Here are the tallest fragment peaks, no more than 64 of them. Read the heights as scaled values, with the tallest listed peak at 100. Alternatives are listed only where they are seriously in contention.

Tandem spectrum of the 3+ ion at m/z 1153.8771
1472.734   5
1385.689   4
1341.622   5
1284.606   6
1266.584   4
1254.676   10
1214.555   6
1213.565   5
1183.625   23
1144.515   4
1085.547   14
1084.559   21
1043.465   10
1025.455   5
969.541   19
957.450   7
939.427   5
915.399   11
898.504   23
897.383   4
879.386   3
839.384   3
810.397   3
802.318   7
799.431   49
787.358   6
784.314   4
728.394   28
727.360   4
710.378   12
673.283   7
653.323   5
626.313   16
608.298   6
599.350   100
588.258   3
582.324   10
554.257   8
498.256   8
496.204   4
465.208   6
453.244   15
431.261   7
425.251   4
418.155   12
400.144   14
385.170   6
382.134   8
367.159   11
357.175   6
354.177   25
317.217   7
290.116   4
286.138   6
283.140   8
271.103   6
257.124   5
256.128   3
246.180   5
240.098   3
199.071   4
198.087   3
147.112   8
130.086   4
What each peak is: 147.11 = y1 +K; 246.18 = y2 +V; 317.22 = y3 +A; 431.26 = y4 +N; 599.35 = y6 +PA; 728.39 = y7 +E; 799.43 = y8 +A; 898.50 = y9 +V; 969.54 = y10 +A; 1084.56 = y11 +D; 1183.63 = y12 +V; 1254.68 = y13 +A; 1385.69 = y14 +M; 1472.73 = y15 +S; 418.16 = b5; 673.28 = b8 +PGT; 802.32 = b9 +E; 915.40 = b10 +L; 1043.47 = b11 +Q; 1144.52 = b12 +T; 130.09 = y1-NH3; 582.32 = y6-NH3; 710.38 = y7-H2O; 271.10 = b4-H2O; 400.14 = b5-H2O; 784.31 = b9-H2O; 897.38 = b10-H2O; 1025.46 = b11-H2O; 256.13 = int PGT; 257.12 = int QQ; 283.14 = int PAN; 286.14 = int AVD; 290.12 = int ASM; 354.18 = int PANA; 357.18 = int AVDA; 385.17 = int EPGT; 453.24 = int PANAV; 498.26 = int PGTEL; 626.31 = int PGTELQ
Best match: GGSSEPGTELQTTEQQAGASASMAVDAVAEPANAVK
Confidence: 99%
Theoretical neutral mass: 3458.6107 Da
Bonds covered: 20 of 35
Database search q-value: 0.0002
Observed mass: 3458.609 Da

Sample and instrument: Sample details: material: cells. Protease used: trypsin. The mass spectrometer was Orbitrap Fusion Lumos.